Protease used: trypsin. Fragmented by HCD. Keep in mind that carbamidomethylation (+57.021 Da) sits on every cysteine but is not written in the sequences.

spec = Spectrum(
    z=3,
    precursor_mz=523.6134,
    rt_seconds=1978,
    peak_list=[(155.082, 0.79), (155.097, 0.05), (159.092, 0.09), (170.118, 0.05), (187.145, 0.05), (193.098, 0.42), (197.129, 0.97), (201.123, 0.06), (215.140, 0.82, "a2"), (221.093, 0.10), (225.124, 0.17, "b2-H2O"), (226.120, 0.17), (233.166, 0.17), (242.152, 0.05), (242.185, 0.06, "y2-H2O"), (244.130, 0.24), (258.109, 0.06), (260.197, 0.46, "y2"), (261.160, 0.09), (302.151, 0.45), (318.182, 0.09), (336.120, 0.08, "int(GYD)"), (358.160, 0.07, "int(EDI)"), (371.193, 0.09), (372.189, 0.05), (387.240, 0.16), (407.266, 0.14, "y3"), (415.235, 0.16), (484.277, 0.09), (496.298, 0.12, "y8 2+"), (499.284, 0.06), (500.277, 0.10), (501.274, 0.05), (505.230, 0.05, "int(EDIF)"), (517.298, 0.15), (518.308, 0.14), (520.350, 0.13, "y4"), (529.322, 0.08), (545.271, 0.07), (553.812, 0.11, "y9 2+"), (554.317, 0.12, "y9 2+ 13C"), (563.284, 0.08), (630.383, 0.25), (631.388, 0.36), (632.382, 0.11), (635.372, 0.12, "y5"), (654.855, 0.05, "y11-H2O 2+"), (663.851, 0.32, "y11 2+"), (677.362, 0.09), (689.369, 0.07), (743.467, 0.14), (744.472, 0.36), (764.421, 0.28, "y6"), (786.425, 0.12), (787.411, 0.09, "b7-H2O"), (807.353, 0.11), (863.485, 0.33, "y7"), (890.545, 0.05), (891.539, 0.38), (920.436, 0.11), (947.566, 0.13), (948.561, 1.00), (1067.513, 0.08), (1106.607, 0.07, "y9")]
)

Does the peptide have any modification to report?
No modification to report.

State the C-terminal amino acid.
Lysine, i.e. K.

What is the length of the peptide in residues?
Its length is 13 residues.

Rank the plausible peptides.
EIGYDKVEDIFIK
Probability: 0.99

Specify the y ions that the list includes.
y2, y3, y4, y5, y6, y7, y8, y9 and y11.

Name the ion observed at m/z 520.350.
That's y4 at m/z 520.350, in other words the last 4 residues (IFIK), charge 1+.

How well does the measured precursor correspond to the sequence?
Error +3.2 ppm vs. calculated m/z 523.6117.